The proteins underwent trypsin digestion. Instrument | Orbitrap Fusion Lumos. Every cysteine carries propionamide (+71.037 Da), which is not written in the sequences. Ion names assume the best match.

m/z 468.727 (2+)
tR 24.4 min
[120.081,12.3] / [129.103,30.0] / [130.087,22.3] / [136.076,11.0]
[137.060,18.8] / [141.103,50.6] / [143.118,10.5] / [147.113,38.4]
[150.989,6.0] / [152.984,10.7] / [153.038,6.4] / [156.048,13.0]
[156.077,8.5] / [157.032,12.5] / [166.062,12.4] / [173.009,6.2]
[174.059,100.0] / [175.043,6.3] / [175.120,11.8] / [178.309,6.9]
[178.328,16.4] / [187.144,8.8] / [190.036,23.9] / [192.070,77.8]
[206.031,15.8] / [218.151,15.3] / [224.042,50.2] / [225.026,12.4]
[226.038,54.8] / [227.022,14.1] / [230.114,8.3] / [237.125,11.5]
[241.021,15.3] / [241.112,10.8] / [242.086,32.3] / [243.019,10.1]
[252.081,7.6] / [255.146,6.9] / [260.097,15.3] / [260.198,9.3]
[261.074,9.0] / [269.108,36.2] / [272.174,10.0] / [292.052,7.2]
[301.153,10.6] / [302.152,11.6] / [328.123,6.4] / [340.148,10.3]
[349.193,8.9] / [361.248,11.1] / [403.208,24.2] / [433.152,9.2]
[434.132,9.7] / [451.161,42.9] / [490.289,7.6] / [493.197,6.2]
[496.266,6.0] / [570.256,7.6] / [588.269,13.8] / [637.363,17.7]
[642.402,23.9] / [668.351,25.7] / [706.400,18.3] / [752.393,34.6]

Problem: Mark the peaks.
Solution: 147.113 y1 +K | 218.151 y2 +A | 349.193 y3 +M | 496.266 y4 +F | 668.351 y6 +AT | 403.208 y7^2 +H | 269.108 b2 +MH | 340.148 b3 +A | 588.269 b5 +TF | 129.103 y1-18 | 130.087 y1-17 | 570.256 b5-18 | 241.112 a2 | 120.081 imm F

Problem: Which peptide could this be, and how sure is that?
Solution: MHATFMAK
Probability correct: 0.99

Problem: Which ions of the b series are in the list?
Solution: b2, b3 and b5.